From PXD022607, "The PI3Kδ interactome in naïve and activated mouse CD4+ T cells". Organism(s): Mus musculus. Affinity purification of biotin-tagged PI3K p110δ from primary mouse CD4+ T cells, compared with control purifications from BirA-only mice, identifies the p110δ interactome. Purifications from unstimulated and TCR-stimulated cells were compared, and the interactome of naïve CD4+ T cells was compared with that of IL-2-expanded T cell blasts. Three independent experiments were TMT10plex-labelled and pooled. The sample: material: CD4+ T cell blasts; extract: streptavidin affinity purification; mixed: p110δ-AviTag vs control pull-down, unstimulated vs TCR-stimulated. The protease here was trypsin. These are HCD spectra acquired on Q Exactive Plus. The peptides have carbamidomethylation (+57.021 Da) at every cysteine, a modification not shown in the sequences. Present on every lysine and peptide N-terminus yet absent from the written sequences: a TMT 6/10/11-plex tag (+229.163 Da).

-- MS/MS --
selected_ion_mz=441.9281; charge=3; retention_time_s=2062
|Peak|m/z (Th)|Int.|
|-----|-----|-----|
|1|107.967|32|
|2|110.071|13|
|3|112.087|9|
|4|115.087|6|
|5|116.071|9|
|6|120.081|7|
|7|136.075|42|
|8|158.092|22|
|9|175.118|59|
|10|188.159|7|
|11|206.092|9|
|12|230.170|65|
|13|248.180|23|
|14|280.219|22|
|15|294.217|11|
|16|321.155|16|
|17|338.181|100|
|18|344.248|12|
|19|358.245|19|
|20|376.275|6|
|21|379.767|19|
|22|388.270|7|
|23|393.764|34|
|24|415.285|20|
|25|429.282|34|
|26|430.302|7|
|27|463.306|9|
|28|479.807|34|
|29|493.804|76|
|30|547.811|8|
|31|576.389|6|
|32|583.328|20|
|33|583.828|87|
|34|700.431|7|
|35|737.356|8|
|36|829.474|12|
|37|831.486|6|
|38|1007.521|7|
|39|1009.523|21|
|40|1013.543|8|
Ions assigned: 338.181 = y2 | 493.804 = b5 2+ | 230.170 = cleaved tag | 175.118 = y1 | 136.075 = immonium Y | 429.282 = b4 2+ | 393.764 = b3 2+ | 158.092 = y1-NH3 | 358.245 = b2 2+ | 321.155 = y2-NH3 | 294.217 = b1 2+ | 112.087 = immonium R-NH3 | 737.356 = y6
Putative peptide: KQAAEYR, secure
PTMs: only the fixed ones | Molecular formula: C53[13C]8H100N14[15N]2O16 | Precursor error: -6.6 ppm | Matched intensity: 54% | Bonds covered: 6 of 6 | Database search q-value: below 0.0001 | Protein: Phosphatidylinositol 3-kinase regulatory subunit alpha (Pik3r1, P26450) | Residues: 551-557 | Order not shown by the fragments: none